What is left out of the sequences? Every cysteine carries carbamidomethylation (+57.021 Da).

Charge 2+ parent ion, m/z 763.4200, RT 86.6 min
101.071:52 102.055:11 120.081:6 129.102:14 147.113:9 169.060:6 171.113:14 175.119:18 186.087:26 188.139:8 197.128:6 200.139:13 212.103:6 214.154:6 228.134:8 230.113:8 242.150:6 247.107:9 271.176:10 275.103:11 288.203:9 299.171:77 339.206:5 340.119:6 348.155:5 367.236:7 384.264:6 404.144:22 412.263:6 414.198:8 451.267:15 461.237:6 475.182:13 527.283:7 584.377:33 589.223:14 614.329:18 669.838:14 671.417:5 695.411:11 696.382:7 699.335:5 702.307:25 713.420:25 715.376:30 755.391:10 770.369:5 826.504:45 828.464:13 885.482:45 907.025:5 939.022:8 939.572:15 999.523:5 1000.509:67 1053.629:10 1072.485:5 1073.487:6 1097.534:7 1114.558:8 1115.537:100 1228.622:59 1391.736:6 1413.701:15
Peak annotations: 175.119 is y1; 288.203 is y2; 451.267 is y3; 614.329 is y4; 715.376 is y5; 828.464 is y6; 885.482 is y7; 999.523 is y8; 1114.558 is y9; 171.113 is b2; 271.176 is y2-NH3; 1097.534 is y9-NH3
Best hit: IGKLDNGLTYYIR (prob. 99%)
Mods: none | Elemental formula: C70H112N18O20 | Calculated mass: 1524.8300 Da | Intensity explained: 18% | Order not shown by the fragments: I1-G2, K3-L4

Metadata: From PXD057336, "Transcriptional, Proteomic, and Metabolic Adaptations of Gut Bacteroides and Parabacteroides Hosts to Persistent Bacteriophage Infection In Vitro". Digestion enzyme: trypsin. The spectra come from Orbitrap Exploris 480, and fragmentation was by HCD.